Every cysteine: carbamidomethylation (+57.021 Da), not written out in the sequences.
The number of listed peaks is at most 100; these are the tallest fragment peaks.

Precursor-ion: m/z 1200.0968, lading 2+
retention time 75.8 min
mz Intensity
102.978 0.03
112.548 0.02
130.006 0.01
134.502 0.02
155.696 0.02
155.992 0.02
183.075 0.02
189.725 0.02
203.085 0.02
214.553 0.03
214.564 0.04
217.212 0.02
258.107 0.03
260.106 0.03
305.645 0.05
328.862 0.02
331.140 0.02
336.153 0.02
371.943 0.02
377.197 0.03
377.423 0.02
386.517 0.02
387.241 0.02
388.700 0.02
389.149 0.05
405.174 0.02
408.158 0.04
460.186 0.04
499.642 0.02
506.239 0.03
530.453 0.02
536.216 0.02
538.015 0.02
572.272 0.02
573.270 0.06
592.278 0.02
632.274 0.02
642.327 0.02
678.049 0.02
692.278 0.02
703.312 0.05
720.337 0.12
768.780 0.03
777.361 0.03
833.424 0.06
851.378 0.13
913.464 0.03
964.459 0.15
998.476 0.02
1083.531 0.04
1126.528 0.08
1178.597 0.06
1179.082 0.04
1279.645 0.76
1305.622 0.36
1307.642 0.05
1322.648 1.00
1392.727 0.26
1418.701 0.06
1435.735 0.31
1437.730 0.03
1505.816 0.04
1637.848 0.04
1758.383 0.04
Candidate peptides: {"LAMQEFMILPVGASSFK(+43.01)EAMR": 0.35}
Fragment ions: AM internal 203.085; QE internal 258.107; MQ internal 260.106; AMQ internal 331.140; y3 377.197; MQE internal 389.149; QEF internal 405.174; EFM internal 408.158; AMQE internal 460.186; y4 506.239; MQEF internal 536.216; b5 573.270; b6-NH3 703.312; b6 720.337; b7 851.378; b8 964.459; y8 998.476; y10 1126.528; y12-NH3 1305.622; y12 1322.648; y13-NH3 1418.701; y13 1435.735

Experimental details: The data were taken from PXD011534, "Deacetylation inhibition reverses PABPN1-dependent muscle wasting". The sample is from Mus musculus. Experimental condition: genotype: PABPN1 knockdown (shRNA); extract: acetyl-lysine peptide enrichment. Enzyme: trypsin. Recorded on Q Exactive.